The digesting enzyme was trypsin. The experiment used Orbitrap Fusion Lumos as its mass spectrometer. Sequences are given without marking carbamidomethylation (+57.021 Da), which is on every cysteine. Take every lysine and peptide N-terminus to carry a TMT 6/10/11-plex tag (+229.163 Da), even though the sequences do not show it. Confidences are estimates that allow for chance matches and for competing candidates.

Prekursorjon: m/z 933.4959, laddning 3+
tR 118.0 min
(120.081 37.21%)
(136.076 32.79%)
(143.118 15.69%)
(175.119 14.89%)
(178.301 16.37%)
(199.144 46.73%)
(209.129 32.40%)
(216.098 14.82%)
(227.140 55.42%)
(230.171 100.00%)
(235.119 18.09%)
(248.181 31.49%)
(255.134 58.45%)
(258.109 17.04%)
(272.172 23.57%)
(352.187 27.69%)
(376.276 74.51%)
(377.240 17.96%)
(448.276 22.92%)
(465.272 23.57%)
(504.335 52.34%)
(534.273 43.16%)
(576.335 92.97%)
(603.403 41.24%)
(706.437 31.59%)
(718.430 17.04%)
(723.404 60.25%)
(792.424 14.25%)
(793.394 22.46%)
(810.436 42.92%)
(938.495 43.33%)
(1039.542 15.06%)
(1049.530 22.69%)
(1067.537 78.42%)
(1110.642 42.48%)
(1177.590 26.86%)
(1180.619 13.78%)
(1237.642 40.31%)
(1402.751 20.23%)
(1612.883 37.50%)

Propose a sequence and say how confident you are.
1. FAQFSQEIGLASLGASDEDVQK, 99%

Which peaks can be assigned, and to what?
imm. F at 120.081, internal SQ at 216.098, whole tag at 230.171, internal QE at 258.109, y1+ at 376.276, b1+ at 377.240, b2+ at 448.276, y2+ at 504.335, b3+ at 576.335, y3+ at 603.403, y4+ at 718.430, b4+ at 723.404, b5-H2O+ at 792.424, b5+ at 810.436, b6+ at 938.495, a7+ at 1039.542, y7+ at 1049.530, b7+ at 1067.537, y9+ at 1177.590, b8+ at 1180.619, b9+ at 1237.642

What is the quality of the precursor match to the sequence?
Error +4.2 ppm vs. calculated m/z 933.4919.